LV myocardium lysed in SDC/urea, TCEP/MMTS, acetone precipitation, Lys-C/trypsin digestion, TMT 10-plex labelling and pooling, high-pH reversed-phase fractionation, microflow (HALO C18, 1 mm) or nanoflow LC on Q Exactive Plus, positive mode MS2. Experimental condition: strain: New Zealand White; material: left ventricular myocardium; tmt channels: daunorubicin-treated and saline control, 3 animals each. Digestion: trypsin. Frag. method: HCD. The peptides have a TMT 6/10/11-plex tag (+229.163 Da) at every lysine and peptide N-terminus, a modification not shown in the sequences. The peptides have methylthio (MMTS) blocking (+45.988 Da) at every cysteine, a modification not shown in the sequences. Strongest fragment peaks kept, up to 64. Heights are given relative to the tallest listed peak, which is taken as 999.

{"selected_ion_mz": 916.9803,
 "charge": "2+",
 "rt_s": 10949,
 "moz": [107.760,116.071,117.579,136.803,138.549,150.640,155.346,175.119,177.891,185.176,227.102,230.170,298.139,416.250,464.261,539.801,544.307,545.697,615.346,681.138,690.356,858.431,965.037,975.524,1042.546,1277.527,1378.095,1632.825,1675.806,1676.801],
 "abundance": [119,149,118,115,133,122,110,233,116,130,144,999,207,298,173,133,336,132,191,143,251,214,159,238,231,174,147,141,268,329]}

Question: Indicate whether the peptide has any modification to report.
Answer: None.

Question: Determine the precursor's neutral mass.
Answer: With 1.00728 as the proton mass, (m/z − 1.00728) × 2 = 1831.946 Da.

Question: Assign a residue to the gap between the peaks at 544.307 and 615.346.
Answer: The distance between the peaks is 71.039, which fits the residue mass of alanine (A), 71.037.

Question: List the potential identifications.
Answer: WQAQDLATPEAFAR 0.99

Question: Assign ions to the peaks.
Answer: 175.12 = y1 +R; 464.26 = y4 +AFA; 690.36 = y6 +PE; 975.52 = y9 +LAT; 416.25 = b1 +W; 544.31 = b2 +Q; 615.35 = b3 +A; 858.43 = b5 +QD; 1042.55 = b7 +LA; 298.14 = internal PEA; 230.17 = whole tag

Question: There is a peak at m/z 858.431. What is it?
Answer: Ion b5 is the peak at m/z 858.431: the first 5 residues (WQAQD), charge 1+.

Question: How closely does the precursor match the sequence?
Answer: Against the calculated m/z of 916.9783, the error is +2.2 ppm.

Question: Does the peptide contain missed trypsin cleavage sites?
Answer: No.